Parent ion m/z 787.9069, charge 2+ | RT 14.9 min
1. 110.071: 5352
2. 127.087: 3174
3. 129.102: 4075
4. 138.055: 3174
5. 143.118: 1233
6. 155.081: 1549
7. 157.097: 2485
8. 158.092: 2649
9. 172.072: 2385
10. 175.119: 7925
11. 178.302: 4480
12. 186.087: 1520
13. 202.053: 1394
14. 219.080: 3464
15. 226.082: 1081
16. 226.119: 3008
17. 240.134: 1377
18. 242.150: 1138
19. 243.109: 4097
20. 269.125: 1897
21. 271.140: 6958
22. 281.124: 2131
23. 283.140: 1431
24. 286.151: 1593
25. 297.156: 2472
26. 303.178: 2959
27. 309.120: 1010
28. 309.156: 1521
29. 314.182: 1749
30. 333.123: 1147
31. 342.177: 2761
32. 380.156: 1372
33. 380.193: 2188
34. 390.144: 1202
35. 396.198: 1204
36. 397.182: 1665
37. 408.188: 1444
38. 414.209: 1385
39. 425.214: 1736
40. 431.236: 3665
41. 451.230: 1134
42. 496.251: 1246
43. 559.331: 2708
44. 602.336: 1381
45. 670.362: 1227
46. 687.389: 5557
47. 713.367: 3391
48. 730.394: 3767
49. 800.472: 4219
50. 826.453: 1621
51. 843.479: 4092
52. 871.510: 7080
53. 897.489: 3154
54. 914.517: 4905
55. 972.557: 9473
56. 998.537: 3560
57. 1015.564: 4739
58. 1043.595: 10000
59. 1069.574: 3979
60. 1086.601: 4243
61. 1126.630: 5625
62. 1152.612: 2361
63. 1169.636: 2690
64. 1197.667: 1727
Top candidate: VGNAM[Oxidation]ATAIQK[Carbamyl]QQR
Confidence in the match: strong, 90%
Mods: oxidation on M5 and carbamylation on K11
Intensity explained: 46%
Cleavages seen: 12 of 13
Source protein: Peptidase M14 domain-containing protein (O3P69_009880, A0AAW0SN24)
Protein's organism: Scylla paramamosain
Stretches of unproven order: V1-G2
Fragment assignments: [(175.12, "y1"), (271.14, "b3"), (914.52, "y7"), (1015.56, "y8"), (1086.60, "y9"), (243.11, "int. GNA"), (843.48, "y6"), (129.10, "a2"), (1069.57, "y9-NH3"), (730.39, "y5"), (431.24, "y3"), (998.54, "y8-NH3"), (713.37, "y5-NH3"), (897.49, "y7-NH3"), (303.18, "y2"), (342.18, "b4"), (1169.64, "y10-CH4SO"), (158.09, "y1-NH3"), (157.10, "b2"), (314.18, "a4"), (425.21, "b5-CH4SO"), (826.45, "y6-NH3"), (286.15, "y2-NH3"), (414.21, "y3-NH3"), (602.34, "y4"), (496.25, "b6-CH4SO"), (390.14, "int. GNAM[Oxidation]"), (333.12, "int. NAM[Oxidation]")]

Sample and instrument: Organism of origin: Scylla paramamosain. Digestion enzyme: trypsin. MS instrument: Orbitrap Fusion Lumos | fragmentation: HCD.